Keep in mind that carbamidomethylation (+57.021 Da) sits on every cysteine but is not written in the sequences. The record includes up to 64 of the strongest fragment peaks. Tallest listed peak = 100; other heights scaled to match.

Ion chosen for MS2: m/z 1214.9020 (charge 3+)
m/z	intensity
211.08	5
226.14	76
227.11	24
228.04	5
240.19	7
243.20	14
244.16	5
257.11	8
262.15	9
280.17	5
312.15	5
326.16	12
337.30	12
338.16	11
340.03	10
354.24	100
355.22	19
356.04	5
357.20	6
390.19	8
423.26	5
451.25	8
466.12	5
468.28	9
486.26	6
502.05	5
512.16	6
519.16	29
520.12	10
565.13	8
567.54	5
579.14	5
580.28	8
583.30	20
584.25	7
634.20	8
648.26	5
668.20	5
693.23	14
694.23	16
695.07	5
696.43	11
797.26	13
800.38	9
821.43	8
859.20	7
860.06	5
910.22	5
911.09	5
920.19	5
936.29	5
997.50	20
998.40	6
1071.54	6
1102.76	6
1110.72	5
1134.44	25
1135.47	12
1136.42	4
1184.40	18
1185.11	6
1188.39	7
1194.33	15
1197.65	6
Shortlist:
* PQQPEIQDIYPLSFM[+15.9949]QEGMLFHSLYDEQSR (prob. 55%)
* PQQPEIQDIYPLSFMQEGM[+15.9949]LFHSLYDEQSR (prob. 45%)
Neutral mass: 3641.684 Da
Matched peaks (top candidate): 354.24 (b3); 226.14 (b2); 519.16 (y4); 1134.44 (y9); 997.50 (y8); 355.22 (b3 isotope); 693.23 (b6); 797.26 (y6); 1135.47 (y9 isotope); 326.16 (a3); 520.12 (y4 isotope); 262.15 (y2); 390.19 (y3); 451.25 (b4); 580.28 (b5); 821.43 (b7); 634.20 (y5); 998.40 (y8 isotope); 936.29 (b8)

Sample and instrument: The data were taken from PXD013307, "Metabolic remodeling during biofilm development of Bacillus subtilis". The analysed material came from Bacillus subtilis subsp. subtilis NCIB 3610 = ATCC 6051 = DSM 10. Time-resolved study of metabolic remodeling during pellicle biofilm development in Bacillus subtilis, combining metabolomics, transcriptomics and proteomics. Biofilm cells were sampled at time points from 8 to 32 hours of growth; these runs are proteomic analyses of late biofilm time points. The sample: strain: NCIB 3610; material: pellicle biofilm cells; time: 28 h. The peptides come from proteins digested with trypsin. Fragmented using HCD. Fragment m/z values are accurate only to about 0.5.